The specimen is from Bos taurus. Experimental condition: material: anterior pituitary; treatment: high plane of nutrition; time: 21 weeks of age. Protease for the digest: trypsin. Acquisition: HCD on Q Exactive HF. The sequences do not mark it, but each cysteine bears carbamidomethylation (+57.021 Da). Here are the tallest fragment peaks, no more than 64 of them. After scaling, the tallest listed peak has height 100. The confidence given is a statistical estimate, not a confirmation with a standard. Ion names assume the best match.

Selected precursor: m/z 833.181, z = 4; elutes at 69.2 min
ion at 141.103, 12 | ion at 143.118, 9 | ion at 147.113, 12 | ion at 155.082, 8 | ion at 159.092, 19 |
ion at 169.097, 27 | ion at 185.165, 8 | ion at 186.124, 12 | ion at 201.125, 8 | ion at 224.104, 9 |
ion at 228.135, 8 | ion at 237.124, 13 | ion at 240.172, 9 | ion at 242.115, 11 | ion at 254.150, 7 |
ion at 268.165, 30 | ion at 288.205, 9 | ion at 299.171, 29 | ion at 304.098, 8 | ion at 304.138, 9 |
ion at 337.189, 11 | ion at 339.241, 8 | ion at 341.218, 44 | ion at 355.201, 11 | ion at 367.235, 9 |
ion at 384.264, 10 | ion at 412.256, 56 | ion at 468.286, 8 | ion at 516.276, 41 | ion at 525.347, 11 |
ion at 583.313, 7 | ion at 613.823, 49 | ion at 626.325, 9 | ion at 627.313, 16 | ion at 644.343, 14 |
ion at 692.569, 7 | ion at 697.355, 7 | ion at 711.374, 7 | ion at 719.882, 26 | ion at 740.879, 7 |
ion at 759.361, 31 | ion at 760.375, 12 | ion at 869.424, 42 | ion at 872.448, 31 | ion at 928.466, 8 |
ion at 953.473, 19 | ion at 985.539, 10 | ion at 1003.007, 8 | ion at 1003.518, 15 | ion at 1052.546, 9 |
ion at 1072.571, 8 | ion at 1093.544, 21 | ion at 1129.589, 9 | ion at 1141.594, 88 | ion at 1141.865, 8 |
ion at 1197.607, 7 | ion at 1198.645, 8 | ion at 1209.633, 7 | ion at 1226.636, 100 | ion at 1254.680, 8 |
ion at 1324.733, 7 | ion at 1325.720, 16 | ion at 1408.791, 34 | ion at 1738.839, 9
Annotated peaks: 147.113 (y1); 516.276 (y5); 644.343 (y6); 759.361 (y7); 872.448 (y8); 985.539 (y9); 1072.571 (y10); 1129.589 (y11); 1226.636 (y12); 613.823 (y12 2+); 1325.720 (y13); 697.355 (b13 2+); 740.879 (b14 2+); 869.424 (b16 2+); 953.473 (b18 2+); 1003.007 (b19 2+); 1052.546 (b20 2+); 626.325 (y6-H2O); 627.313 (y6-NH3); 1209.633 (y12-NH3); 141.103 (internal AP-CO); 155.082 (internal PG); 169.097 (internal AP); 201.125 (internal SL); 224.104 (internal PGS-H2O); 228.135 (internal IN); 242.115 (internal PGS); 254.150 (internal VPG); 268.165 (internal PAV); 367.235 (internal PAVV); 583.313 (internal PGSLID); 159.092 (Imm-W); 1003.518 (b19 2+ iso1)
Leading candidate: KINNAHTIGCNAVSWAPAVVPGSLIDQPSGQK
Reliability: 0.90
Chemical formula: C145H233N43O45S
Matched intensity: 55%
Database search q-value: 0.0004
Protein's organism: Bos taurus
Neutral mass: 3328.695 Da
Stretches of unproven order: K1-V13, W15-A16, P17-A18, P28-Q31